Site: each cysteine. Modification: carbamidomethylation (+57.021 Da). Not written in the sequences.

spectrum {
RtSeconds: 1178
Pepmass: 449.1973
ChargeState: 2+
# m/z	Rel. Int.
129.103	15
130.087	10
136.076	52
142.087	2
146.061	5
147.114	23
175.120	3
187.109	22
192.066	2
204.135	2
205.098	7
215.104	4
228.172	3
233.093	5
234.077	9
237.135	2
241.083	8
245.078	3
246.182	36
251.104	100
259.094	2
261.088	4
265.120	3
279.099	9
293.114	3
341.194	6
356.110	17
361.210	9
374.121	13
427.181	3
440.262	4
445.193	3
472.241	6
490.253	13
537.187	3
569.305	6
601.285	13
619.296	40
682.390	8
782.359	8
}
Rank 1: N(+0.98)YEEDVK, probability 99%
Formula: C38H56N8O17
Precursor mass error: +4.1 ppm
Explained intensity: 86%
Bond coverage: 6 of 6
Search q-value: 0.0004
Identified fragments: 129.103 y1-H2O, 130.087 y1-NH3, 136.076 imm(Y), 147.114 y1, 187.109 int DV-CO, 215.104 int DV, 228.172 y2-H2O, 241.083 int EE-H2O, 245.078 int ED, 246.182 y2, 251.104 a2, 259.094 int EE, 261.088 b2-H2O, 265.120 int YE-CO, 279.099 b2, 293.114 int YE, 356.110 int EED-H2O, 361.210 y3, 374.121 int EED, 472.241 y4-H2O, 490.253 y4, 537.187 b4, 601.285 y5-H2O, 619.296 y5, 782.359 y6

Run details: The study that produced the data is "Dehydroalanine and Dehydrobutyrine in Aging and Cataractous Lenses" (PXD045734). This one is from Homo sapiens. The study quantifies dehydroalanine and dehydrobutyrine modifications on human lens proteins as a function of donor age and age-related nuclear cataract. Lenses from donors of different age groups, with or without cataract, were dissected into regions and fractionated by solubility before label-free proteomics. Sample conditions: material: lens fiber cells; extract: urea-insoluble fraction. Cleavage enzyme: trypsin. Note that the data were acquired on Q Exactive with HCD fragmentation.